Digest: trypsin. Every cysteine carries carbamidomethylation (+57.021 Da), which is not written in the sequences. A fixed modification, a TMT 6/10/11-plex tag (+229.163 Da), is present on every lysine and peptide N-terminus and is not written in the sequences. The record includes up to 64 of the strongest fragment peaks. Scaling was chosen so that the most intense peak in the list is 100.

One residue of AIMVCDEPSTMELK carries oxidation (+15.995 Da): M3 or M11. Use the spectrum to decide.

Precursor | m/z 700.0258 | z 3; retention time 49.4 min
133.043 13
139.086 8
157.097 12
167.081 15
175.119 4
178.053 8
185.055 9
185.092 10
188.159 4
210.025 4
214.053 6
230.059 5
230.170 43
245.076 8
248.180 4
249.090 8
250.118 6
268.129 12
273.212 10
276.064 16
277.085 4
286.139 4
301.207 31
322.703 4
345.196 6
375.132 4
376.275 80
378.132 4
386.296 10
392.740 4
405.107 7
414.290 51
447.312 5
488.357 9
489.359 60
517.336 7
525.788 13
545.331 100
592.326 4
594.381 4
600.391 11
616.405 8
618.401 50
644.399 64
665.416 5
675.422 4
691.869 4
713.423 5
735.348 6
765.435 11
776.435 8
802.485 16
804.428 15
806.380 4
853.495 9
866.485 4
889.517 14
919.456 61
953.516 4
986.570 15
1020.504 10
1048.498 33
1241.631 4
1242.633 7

The modified site is M11, giving AIMVCDEPSTM[Oxidation]ELK. With the modification on M11 there is a fit to b3 at 545.331, b4 at 644.399 and b6 at 919.456; with it on M3 there is not.

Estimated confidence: high, 99%
Ion assignments: 376.28 y1 +K, 489.36 y2 +L, 618.40 y3 +E, 765.44 y4 +M[Oxidation], 866.49 y5 +T, 953.52 y6 +S, 525.79 y7^2 +P, 301.21 b1 +A, 414.29 b2 +I, 545.33 b3 +M, 644.40 b4 +V, 804.43 b5 +C, 919.46 b6 +D, 1048.50 b7 +E, 600.39 y3-H2O, 802.49 y5-CH4SO, 889.52 y6-CH4SO, 986.57 y7-CH4SO, 273.21 a1, 386.30 a2, 517.34 a3, 616.41 a4, 776.44 a5, 1020.50 a7, 157.10 PS-CO internal, 167.08 PS-H2O internal, 185.09 PS internal, 245.08 DE internal, 249.09 TM[Oxidation] internal, 268.13 PST-H2O internal, 276.06 CD internal, 277.09 M[Oxidation]E internal, 286.14 PST internal, 375.13 VCD internal, 378.13 TM[Oxidation]E internal, 405.11 CDE internal, 133.04 Imm-C(cam), 230.17 intact tag